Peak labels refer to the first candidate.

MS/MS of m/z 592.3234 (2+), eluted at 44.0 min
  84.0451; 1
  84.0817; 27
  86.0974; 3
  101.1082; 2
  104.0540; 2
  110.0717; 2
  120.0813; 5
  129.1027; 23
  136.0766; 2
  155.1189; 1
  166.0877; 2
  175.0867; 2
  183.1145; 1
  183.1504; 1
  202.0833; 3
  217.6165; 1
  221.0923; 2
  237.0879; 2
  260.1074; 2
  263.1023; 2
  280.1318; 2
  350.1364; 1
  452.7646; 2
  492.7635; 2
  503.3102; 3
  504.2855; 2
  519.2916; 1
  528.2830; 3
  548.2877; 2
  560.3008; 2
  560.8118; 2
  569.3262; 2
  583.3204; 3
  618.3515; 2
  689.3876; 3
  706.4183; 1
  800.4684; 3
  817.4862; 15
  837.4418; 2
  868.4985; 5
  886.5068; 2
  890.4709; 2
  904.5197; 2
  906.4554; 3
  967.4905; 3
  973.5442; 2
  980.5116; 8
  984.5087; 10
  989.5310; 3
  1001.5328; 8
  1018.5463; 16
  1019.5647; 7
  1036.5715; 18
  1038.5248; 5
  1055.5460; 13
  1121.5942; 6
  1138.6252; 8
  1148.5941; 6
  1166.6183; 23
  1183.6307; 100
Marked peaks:
166.09: y1 +F
280.13: y2 +N
837.44: y6
984.51: y7 +F
492.76: y7(2+)
1055.55: y8 +A
528.28: y8(2+)
503.31: b4
689.39: b5 +W
817.49: b6 +K
904.52: b7 +S
452.76: b7(2+)
263.10: y2-17
350.14: y3-17
967.49: y7-17
1038.52: y8-17
183.11: b2-17
800.47: b6-17
886.51: b7-18
1001.53: b8-17
101.11: a1
583.32: precursor-18(2+)
618.35: int. FRWK
84.08: immonium K-17
120.08: immonium F
Suggested sequence: KAFRWKSNF
Confidence: 99%
Lower-ranked matches: n/a
Modifications: none | Precursor mass error: +2.1 ppm | Share of listed intensity explained: 31% | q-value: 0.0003 | Organism: Homo sapiens | Measured neutral mass: 1182.632 Da

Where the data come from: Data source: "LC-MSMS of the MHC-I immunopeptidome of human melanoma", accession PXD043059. Sample species: Homo sapiens. Recorded for this sample: extract: MHC class I immunoprecipitated peptides. No protease digestion was performed before the peptides were measured. Measured on orbitrap.